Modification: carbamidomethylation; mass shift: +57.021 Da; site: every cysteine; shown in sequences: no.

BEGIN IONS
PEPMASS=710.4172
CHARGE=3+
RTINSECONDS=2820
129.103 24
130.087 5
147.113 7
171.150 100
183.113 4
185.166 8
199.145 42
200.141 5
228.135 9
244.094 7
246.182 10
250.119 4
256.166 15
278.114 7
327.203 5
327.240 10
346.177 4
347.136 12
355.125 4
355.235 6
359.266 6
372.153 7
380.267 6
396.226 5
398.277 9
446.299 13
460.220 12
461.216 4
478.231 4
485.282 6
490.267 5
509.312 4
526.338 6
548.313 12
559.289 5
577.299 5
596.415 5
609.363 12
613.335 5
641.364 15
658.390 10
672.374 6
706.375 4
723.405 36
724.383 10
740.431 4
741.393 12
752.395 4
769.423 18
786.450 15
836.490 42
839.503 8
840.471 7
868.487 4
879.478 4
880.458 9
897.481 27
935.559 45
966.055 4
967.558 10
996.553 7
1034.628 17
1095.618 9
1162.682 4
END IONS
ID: VVGVKLQDQQVVINYSIVK 0.99
Molecular formula: C97H165N25O28 | Mass error: +2.0 ppm | Intensity explained: 68% | Cleavages seen: 15 of 18 | Protein: Ena/VASP-like protein (EVL, Q9UI08) | Species: Homo sapiens | Order taken from the database: K5-L6, Q7-D8
Explained peaks:
129.10	y1-H2O
130.09	y1-NH3
147.11	y1
171.15	a2
199.15	b2
200.14	QV-CO internal
228.14	QV internal
244.09	QD internal
246.18	y2
250.12	NY-CO internal
256.17	b3
278.11	NY internal
327.20	QVV internal
327.24	a4
355.24	b4
359.27	y3
372.15	QDQ internal
398.28	GVKL internal
446.30	y4
478.23	INYS internal
490.27	VINY internal
548.31	b10++
596.42	b6
609.36	y5
706.38	y6-NH3
723.41	y6
836.49	y7
839.50	b8
935.56	y8
966.06	y17++
967.56	b9
1034.63	y9
1095.62	b10
1162.68	y10

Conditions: Species of origin: Homo sapiens. The proteins had been digested by trypsin. The peptide ions were fragmented by HCD.